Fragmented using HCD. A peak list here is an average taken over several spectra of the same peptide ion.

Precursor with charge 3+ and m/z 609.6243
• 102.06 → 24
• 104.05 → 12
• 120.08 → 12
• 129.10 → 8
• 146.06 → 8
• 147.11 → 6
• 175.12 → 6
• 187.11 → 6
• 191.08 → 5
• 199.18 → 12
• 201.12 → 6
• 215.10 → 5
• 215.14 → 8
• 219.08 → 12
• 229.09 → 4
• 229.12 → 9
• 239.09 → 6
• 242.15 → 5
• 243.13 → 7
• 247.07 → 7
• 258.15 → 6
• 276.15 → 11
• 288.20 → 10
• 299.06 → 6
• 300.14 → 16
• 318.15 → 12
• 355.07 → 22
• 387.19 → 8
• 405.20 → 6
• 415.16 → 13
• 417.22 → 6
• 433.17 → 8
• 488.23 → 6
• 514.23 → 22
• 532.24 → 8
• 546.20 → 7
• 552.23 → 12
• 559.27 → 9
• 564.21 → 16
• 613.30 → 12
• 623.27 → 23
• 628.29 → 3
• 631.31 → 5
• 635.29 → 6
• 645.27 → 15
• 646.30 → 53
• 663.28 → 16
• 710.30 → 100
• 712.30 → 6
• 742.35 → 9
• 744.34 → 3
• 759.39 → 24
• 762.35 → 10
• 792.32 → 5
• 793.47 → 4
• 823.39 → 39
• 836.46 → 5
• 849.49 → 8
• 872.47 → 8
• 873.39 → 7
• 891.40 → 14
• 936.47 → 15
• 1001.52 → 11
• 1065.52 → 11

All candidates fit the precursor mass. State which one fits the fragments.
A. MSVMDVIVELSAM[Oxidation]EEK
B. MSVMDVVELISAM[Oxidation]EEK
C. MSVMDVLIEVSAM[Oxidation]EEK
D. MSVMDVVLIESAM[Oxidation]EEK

Selected: B, MSVMDVVELISAM[Oxidation]EEK.

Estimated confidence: confident
Fragment ions:
710.30,y6
646.30,y6-CH4SO
823.39,y7
759.39,y7-CH4SO
102.06,immonium E
623.27,y5
300.14,b3-H2O
564.21,b5
663.28,b6
936.47,y8
645.27,b6-H2O
891.40,b8
318.15,b3
552.23,y4
104.05,immonium M
219.08,b2
1001.52,y9-CH4SO
276.15,y2
1065.52,y9
762.35,b7
229.12,VE internal
559.27,y5-CH4SO
387.19,y3-H2O
129.10,y1-H2O
215.14,EL-CO internal
433.17,SVMD internal
872.47,y8-CH4SO
243.13,EL internal
546.20,b5-H2O
873.39,b8-H2O
247.07,MD internal
187.11,SV internal
488.23,y4-CH4SO
258.15,y2-H2O
201.12,IS internal
147.11,y1
635.29,a6
405.20,y3
191.08,a2
215.10,DV internal
744.34,b7-H2O